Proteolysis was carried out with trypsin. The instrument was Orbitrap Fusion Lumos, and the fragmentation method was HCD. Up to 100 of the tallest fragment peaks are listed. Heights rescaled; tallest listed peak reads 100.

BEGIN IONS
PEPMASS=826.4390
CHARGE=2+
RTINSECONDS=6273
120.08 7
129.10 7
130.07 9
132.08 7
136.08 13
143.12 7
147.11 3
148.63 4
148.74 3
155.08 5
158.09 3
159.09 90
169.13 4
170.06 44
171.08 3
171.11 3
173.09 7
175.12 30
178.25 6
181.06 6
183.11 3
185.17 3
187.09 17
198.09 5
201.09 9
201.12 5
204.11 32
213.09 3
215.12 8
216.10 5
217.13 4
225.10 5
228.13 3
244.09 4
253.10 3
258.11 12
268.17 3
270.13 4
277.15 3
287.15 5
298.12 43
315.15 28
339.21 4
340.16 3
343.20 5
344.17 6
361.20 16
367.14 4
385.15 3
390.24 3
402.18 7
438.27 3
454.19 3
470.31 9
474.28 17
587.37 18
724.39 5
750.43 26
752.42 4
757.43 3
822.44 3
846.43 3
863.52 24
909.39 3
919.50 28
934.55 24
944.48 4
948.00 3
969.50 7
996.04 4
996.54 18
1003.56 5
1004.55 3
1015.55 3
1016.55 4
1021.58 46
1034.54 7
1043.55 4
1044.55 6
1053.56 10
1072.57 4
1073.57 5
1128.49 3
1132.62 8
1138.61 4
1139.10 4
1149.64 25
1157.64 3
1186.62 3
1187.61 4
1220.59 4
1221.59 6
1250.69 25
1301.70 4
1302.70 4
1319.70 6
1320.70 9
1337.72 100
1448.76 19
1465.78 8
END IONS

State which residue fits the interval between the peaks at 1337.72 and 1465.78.
The step is 128.06; glutamine (Q) has residue mass 128.06 and matches it.

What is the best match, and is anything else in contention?
WQSTQSALYLLWR, 90%

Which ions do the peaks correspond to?
136.08 is Y immonium, 158.09 is y1-NH3, 159.09 is W immonium, 175.12 is y1, 198.09 is internal QS-H2O, 216.10 is internal QS, 277.15 is internal LY, 287.15 is a2, 298.12 is b2-NH3, 315.15 is b2, 344.17 is y2-NH3, 361.20 is y2, 385.15 is b3-NH3, 390.24 is internal LYL, 402.18 is b3, 474.28 is y3, 587.37 is y4, 724.39 is y12-H2O 2+, 750.43 is y5, 863.52 is y6, 934.55 is y7, 1021.58 is y8, 1132.62 is y9-NH3, 1149.64 is y9, 1250.69 is y10, 1319.70 is y11-H2O, 1320.70 is y11-NH3, 1337.72 is y11, 1448.76 is y12-NH3, 1465.78 is y12

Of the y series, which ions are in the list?
y1, y2, y3, y4, y5, y6, y7, y8, y9, y10, y11 and y12.